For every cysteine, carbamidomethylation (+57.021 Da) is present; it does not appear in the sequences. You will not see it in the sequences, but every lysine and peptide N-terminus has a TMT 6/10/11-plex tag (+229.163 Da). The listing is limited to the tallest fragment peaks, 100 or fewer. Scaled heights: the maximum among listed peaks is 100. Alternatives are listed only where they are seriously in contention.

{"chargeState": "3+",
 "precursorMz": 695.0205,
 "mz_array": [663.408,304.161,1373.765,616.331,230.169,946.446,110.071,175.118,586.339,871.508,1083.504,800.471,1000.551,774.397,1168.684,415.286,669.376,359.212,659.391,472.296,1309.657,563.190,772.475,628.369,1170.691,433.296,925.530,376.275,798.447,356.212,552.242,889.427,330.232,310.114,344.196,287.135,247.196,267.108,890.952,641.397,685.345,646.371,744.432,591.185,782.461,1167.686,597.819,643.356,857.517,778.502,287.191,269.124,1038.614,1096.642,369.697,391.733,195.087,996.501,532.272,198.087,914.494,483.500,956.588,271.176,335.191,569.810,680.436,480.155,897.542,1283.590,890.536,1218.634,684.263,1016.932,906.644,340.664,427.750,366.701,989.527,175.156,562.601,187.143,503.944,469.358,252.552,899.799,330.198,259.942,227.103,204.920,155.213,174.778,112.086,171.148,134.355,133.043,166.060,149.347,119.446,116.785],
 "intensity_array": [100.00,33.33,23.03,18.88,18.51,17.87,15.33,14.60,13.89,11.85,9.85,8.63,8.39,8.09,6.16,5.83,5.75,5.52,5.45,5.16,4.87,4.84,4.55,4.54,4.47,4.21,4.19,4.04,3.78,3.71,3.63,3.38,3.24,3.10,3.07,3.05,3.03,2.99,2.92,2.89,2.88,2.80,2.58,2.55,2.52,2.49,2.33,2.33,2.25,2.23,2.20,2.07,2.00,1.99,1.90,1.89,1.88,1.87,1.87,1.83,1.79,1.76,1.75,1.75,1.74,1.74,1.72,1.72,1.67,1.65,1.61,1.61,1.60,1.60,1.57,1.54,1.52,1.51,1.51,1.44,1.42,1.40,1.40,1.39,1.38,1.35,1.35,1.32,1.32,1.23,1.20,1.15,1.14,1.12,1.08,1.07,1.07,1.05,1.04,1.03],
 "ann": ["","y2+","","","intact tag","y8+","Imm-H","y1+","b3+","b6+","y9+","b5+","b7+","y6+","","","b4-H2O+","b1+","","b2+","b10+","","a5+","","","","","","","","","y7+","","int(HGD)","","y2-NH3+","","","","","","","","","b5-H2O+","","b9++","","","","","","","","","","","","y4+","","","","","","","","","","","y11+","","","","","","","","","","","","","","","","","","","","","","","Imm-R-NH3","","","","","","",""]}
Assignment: EINTLAEHGDLELDER
Confidence: 0.99
PTMs: only the fixed ones | Formula: C85[13C]4H144N23[15N]O33 | Matched intensity: 40% | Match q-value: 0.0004 | From protein: Zinc finger ZZ-type and EF-hand domain-containing protein 1 (Zzef1, Q5SSH7) | Position in protein: 2379-2394 | Taxon: Mus musculus | Precursor neutral mass: 2082.040 Da | Order taken from the database: T4-L5, L11-E12, L13-D14

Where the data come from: Sample source (organism): Mus musculus. Recorded for this sample: strain: C57BL/6J; genotype: wild type. Cleaved with trypsin. Acquired on Orbitrap Fusion Lumos.